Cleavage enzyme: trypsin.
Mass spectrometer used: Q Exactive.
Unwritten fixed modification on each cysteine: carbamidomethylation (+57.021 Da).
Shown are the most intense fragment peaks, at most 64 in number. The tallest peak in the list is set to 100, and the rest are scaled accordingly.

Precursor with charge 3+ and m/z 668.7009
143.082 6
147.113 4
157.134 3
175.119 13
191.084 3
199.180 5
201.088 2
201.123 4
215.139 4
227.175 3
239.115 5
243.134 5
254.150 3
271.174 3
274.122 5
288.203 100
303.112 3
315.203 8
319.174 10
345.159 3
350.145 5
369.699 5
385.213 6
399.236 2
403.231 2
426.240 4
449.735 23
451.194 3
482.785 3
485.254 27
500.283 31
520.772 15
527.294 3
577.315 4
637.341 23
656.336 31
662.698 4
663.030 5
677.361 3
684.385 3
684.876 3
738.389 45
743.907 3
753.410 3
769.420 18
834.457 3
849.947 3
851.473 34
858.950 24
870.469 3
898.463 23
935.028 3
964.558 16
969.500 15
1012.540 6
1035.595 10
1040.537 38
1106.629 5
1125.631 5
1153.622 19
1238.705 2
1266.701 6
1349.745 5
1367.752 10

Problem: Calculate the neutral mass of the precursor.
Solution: 2003.081 Da, obtained as 3 × (m/z − 1.00728).

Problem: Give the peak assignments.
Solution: 175.119 [y1], 288.203 [y2], 403.231 [y3], 500.283 [y4], 637.341 [y5], 319.174 [y5++], 738.389 [y6], 369.699 [y6++], 851.473 [y7], 426.240 [y7++], 964.558 [y8], 482.785 [y8++], 1035.595 [y9], 1106.629 [y10], 399.236 [b3], 527.294 [b5], 656.336 [b6], 769.420 [b7], 385.213 [b7++], 898.463 [b8], 449.735 [b8++], 969.500 [b9], 485.254 [b9++], 1040.537 [b10], 520.772 [b10++], 1153.622 [b11], 577.315 [b11++], 1266.701 [b12], 1367.752 [b13], 684.385 [b13++], 858.950 [b16++], 271.174 [y2-NH3], 1349.745 [b13-H2O], 743.907 [b14-H2O++], 849.947 [b16-H2O++], 870.469 [a8], 1012.540 [a10], 1125.631 [a11], 1238.705 [a12], 662.698 [prec-H2O+++], 663.030 [prec-NH3+++], 143.082 [int(AA)], 199.180 [int(LL-CO)], 201.088 [int(EA)], 215.139 [int(LT)], 227.175 [int(LL)], 239.115 [int(TH)], 243.134 [int(IE)], 350.145 [int(HPD)], 451.194 [int(THPD)]

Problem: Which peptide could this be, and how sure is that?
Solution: RIEAGEIEAALLTHPDIR
Probability correct: 0.99

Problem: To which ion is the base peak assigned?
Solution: m/z 288.203 is identified as y2, representing the last 2 residues (IR), charge 1+.

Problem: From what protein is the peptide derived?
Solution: Amino acid adenyltransferase (MXAN_4305, Q1D4E3), residues 412 to 429.